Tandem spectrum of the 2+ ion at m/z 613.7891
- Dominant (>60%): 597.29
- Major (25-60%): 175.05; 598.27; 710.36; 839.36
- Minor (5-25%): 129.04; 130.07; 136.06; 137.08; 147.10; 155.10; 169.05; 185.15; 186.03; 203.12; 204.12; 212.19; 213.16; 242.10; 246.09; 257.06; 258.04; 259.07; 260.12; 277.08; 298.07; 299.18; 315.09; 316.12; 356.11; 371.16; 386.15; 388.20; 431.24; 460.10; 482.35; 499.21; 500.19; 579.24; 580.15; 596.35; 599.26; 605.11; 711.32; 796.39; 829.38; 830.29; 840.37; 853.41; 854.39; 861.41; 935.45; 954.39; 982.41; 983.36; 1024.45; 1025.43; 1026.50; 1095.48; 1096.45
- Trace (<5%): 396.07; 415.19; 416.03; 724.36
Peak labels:
185.15  y1 +R(+10)
597.29  y5
299.18  y5++
710.36  y6 +I
839.36  y7 +E
1024.45  y9 +GQ
1095.48  y10 +A
203.12  b2 +MA
260.12  b3 +G
388.20  b4 +Q
579.24  y5-H2O
499.21  b5-H2O
175.05  a2
242.10  y2 or b3-H2O
371.16  y3 or b4-NH3
598.27  y5 iso1
711.32  y6 iso1
840.37  y7 iso1
1096.45  y10 iso1
Assignment: MAGQEIPEEGR(+10)
Confidence: 0.99
Other contenders: none close
PTMs: a heavy SILAC label on R11; Elemental formula: C43[13C]6H81N11[15N]4O19S; Calculated mass: 1225.5637 Da; Precursor error: -0.0 ppm; Share of listed intensity explained: 51%; Backbone bonds with an ion: 7 of 10; Source protein: WW domain-binding protein 11 (WBP11, Q9Y2W2); Measured neutral mass: 1225.564 Da; Order taken from the database: P7-G10

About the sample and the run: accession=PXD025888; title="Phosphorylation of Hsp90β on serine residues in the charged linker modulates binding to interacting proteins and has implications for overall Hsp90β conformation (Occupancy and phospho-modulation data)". Source species: Homo sapiens. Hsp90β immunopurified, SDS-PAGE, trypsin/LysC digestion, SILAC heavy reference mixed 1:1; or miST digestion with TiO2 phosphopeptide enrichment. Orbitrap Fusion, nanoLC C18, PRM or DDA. MS/MS acquired on Orbitrap Fusion. The fragment scans are low resolution (about ±0.5 m/z).